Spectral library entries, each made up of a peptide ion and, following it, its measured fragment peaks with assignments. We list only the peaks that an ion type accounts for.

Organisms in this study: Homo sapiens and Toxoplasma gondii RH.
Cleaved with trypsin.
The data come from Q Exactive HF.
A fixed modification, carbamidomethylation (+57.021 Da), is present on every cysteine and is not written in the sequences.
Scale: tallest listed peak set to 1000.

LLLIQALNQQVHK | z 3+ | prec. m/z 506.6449
| 1065.583 | 516 | y9
| 1048.552 | 551 | y9-NH3
| 937.524 | 1000 | y8
| 866.483 | 436 | y7
| 753.398 | 576 | y6
| 639.346 | 140 | y5
| 622.343 | 112 | y5-NH3
| 383.242 | 48 | y3
| 355.236 | 48 | internal LIQ
| 313.188 | 73 | internal IQA
| 284.167 | 159 | y2
| 266.161 | 59 | y2-H2O
| 227.176 | 169 | b2
| 199.181 | 360 | a2
| 130.087 | 28 | y1-NH3
| 129.103 | 60 | y1-H2O
| 110.072 | 48 | H immonium
Confidence in the match: 99%